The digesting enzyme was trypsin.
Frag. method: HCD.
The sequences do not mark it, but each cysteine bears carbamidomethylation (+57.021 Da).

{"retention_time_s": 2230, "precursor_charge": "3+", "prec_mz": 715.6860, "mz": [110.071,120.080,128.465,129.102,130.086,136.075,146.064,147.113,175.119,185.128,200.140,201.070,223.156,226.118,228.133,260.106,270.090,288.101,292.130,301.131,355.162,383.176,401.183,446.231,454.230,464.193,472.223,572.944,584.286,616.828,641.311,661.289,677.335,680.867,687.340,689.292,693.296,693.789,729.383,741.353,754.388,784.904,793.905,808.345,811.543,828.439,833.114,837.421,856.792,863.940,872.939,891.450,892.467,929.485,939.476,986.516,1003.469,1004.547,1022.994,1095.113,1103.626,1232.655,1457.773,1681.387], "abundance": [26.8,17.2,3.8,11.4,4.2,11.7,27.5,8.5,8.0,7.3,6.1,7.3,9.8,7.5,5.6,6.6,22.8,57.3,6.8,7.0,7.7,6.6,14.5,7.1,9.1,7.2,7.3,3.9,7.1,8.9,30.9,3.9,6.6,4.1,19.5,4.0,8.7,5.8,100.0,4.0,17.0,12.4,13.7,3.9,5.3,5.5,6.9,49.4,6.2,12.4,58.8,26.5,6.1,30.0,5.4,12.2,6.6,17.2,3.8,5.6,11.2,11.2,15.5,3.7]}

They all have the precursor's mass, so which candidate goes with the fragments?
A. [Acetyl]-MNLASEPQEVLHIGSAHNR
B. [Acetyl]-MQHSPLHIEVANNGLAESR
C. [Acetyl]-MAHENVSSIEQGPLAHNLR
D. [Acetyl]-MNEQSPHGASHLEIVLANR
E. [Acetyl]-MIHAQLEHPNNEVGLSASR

Choice A ([Acetyl]-MNLASEPQEVLHIGSAHNR). Matching b and y ions: 21 for A, 2 for B, 2 for C, 4 for D and 2 for E.

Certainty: secure, 99%
Annotated peaks: imm. H = 110.07, a1 = 146.06, y1 = 175.12, internal-LA = 185.13, internal-NL-CO = 200.14, internal-PQ = 226.12, internal-NL = 228.13, a2 = 260.11, b2-H2O = 270.09, b2 = 288.10, internal-EPQ = 355.16, b3-H2O = 383.18, b3 = 401.18, y8++ = 446.23, internal-PQEV = 454.23, b4 = 472.22, y5 = 584.29, y11++ = 616.83, y6 = 641.31, y12++ = 680.87, b12-H2O++ = 687.34, y13++ = 729.38, y7 = 754.39, y14-H2O++ = 784.90, y14++ = 793.91, y15++ = 837.42, y16-H2O++ = 863.94, y16++ = 872.94, y8 = 891.45, y17++ = 929.49, y18++ = 986.52, y9 = 1004.55, y10 = 1103.63, y11 = 1232.66, y13 = 1457.77